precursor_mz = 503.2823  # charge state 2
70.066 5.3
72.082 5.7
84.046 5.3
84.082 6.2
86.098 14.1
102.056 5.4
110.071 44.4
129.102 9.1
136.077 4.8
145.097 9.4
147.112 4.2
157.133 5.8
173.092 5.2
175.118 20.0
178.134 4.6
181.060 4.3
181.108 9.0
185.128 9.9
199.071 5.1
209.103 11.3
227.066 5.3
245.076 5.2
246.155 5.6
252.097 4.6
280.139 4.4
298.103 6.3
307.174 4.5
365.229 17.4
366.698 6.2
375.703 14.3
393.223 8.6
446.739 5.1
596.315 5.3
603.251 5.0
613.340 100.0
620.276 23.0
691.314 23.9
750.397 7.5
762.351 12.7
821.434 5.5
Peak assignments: 70.07 is immonium P, 86.10 is immonium L/I, 110.07 is immonium H, 157.13 is a2, 175.12 is y1, 181.11 is internal-AH-CO, 185.13 is b2, 209.10 is internal-AH, 280.14 is internal-AAH, 307.17 is y5 2+, 365.23 is a4, 375.70 is y6 2+, 393.22 is b4, 446.74 is y8 2+, 596.32 is y5-NH3, 613.34 is y5, 750.40 is y6, 821.43 is y7
Matches:
1. LAAHPLNNR - 99%
Modified residues: none
Elemental formula: C43H72N16O12
Theoretical neutral mass: 1004.5516 Da
Precursor error: -1.5 ppm
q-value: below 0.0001
Species: Mus musculus
Residues the ladder does not order: P5-N8

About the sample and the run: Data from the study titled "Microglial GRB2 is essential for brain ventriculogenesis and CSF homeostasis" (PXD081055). Biological source: Mus musculus. Sample conditions: material: whole brain; genotype: wild type (Grb2 fl/fl control). Digestion enzyme: trypsin. Spectra were recorded on Q Exactive Plus using HCD fragmentation.